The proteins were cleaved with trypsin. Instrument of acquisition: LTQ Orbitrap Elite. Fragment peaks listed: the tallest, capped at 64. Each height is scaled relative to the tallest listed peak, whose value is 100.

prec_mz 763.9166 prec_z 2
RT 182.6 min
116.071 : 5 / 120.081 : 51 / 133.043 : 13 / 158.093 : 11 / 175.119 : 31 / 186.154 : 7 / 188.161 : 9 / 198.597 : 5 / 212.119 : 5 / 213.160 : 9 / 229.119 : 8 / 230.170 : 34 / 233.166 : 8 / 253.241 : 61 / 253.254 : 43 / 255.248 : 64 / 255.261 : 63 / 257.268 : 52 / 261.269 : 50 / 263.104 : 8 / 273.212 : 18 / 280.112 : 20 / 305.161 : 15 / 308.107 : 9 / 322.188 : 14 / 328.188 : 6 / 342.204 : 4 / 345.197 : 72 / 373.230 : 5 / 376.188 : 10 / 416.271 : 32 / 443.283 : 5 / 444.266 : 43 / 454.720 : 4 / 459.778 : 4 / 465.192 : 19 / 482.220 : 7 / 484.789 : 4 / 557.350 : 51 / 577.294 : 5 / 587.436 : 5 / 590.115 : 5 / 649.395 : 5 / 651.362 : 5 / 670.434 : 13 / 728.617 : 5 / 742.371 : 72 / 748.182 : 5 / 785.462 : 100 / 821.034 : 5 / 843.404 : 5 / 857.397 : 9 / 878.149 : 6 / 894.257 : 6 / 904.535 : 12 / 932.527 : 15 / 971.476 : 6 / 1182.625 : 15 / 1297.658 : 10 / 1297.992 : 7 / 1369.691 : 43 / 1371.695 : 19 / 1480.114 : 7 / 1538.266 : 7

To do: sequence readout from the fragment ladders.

The precursor sits at m/z 763.9166 with charge 2+, so the neutral mass is 1525.819 Da.

y ions, from the C-terminus, starting at water plus a proton (19.018):
y1 175.119: +156.101 = R
y2 322.188: +147.069 = F
y3 482.220: +160.032 = C(+57.02)
y5 742.371: +260.151 = a mass that would fit F + L/I
y6 857.397: +115.026 = D
y? 1182.625: +325.228 = a gap that this step does not resolve
From the final y ion to the whole peptide (MH+): 344.20 = D with the terminal +229.16

The b ladder begins at 1.007 (a proton) and is read from the N-terminus:
b1 345.197: +344.190 = D with the terminal +229.16
b2 444.266: +99.069 = V
b3 557.350: +113.084 = L/I
b4 670.434: +113.084 = L/I
b5 785.462: +115.028 = D
b6 932.527: +147.065 = F

From b 932.527, y 482.220 and the neutral mass: 113.09 = L/I

The peptide comes out as (+229.16)-DVIIDFIC(+57.02)FR, calculated mass 1525.817 Da. Caveat: nothing in these steps tells L from I.

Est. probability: 99%
Ion assignments: 120.081: immonium F; 133.043: immonium C(cam); 158.093: y1-NH3; 175.119: y1; 213.160: int(VI); 229.119: int(ID); 230.170: tag ion; 263.104: int(DF); 280.112: int(C(+57.02)F-CO); 305.161: y2-NH3; 308.107: int(C(+57.02)F); 322.188: y2; 342.204: int(IID); 345.197: b1; 376.188: int(IDF); 416.271: a2; 444.266: b2; 465.192: y3-NH3; 482.220: y3; 557.350: b3; 577.294: y4-H2O; 670.434: b4; 742.371: y5; 785.462: b5; 857.397: y6; 904.535: a6; 932.527: b6; 1182.625: y9